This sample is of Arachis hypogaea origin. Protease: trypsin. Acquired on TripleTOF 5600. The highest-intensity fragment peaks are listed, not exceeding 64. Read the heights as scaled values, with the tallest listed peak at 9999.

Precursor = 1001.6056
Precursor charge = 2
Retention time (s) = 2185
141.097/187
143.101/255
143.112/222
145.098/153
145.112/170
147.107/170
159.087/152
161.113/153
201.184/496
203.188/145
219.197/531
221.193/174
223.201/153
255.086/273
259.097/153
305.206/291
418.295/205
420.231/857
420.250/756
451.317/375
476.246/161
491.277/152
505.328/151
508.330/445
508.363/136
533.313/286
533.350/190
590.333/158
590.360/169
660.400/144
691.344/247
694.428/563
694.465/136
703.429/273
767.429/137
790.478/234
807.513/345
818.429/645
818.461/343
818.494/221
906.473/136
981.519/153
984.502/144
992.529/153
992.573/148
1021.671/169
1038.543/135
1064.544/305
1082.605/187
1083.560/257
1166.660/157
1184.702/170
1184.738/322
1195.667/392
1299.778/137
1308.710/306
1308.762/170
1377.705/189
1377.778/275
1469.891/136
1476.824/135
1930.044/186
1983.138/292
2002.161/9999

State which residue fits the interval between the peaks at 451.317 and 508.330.
Observed 57.013, residue mass 57.021, matched to glycine (G).

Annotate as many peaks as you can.
  305.21 cleaved tag
  420.23 b1
  451.32 y1
  491.28 YTII internal
  505.33 a2
  508.33 y2
  533.31 b2
  590.33 b3
  694.43 y4
  703.43 b4
  790.48 y5-NH3
  807.51 y5
  818.46 b5
  981.52 b6
  992.57 p-H2O++
  1021.67 y7
  1064.54 b7-H2O
  1184.70 y8
  1195.67 b8
  1308.71 b9
  1377.78 b10-H2O
  1476.82 b11-H2O

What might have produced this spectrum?
(+304.21)-DLGLDYTIISVGK(+304.21)
Estimated confidence: 0.99

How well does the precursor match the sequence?
Calculated m/z 1001.5877 implies an error of +17.9 ppm.

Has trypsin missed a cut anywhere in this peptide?
No, none.

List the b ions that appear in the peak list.
b1, b2, b3, b4, b5, b6, b8 and b9.